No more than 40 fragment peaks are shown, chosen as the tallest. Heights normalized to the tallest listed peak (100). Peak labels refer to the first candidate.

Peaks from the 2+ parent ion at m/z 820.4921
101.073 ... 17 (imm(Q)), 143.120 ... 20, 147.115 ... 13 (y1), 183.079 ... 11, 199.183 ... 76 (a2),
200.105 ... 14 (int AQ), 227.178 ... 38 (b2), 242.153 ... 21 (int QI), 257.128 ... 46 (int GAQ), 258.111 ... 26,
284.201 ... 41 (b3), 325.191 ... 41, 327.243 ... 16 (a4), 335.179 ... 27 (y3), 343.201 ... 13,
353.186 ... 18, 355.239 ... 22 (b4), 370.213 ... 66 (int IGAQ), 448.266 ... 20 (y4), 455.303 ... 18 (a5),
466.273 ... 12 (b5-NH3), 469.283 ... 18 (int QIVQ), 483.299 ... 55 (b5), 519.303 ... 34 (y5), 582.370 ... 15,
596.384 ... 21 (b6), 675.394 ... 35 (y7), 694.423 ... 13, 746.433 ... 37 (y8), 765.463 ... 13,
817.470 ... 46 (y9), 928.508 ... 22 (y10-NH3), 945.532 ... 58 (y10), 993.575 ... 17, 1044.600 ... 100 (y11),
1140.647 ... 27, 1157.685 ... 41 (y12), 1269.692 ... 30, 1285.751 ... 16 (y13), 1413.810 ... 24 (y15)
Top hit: IIGAQIVQAAGVALGMK [99%]
Precursor error: +12.5 ppm; Share of listed intensity explained: 80%; Cleavages seen: 13 of 16; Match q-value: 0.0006; Protein's organism: Carnobacterium maltaromaticum; Stretches of unproven order: G11-V12, G15-M16

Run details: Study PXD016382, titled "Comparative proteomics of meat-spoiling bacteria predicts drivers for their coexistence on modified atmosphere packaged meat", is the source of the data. Protein digestion was performed with trypsin. The mass spectrometer used was Q Exactive HF-X, with HCD as the fragmentation method.